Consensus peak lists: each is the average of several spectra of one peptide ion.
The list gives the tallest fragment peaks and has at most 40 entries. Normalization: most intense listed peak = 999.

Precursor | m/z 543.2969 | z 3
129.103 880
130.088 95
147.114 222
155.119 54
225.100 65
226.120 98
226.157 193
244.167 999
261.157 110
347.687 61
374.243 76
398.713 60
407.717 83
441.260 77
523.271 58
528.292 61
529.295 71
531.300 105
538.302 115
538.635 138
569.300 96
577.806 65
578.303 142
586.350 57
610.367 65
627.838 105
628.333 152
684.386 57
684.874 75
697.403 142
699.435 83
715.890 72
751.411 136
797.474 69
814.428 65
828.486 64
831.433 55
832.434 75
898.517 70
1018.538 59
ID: RAN[Deamidated]VSTTTVSHVINK, probability 99%
Modified residues: deamidation on N3
Protein's organism: Escherichia coli
Matched peaks:
129.103 880 y1-H2O
130.088 95 y1-NH3
147.114 222 y1
155.119 54 ?
225.100 65 ?
226.120 98 ?
226.157 193 ?
244.167 999 ?
261.157 110 y2
347.687 61 ?
374.243 76 y3
398.713 60 ?
407.717 83 b8-H2O^2+
441.260 77 ?
523.271 58 ?
528.292 61 ?
529.295 71 b5
531.300 105 ?
538.302 115 ?
538.635 138 ?
569.300 96 b11-H2O^2+
577.806 65 ?
578.303 142 b11^2+
586.350 57 ?
610.367 65 y5
627.838 105 b12^2+
628.333 152 b12^2+ 13C
684.386 57 b13^2+
684.874 75 ?
697.403 142 y6
699.435 83 ?
715.890 72 ?
751.411 136 ?
797.474 69 ?
814.428 65 b8-H2O
828.486 64 ?
831.433 55 ?
832.434 75 b8
898.517 70 ?
1018.538 59 b10

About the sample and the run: The sample originates from Escherichia coli. For these spectra the fragmentation method was HCD.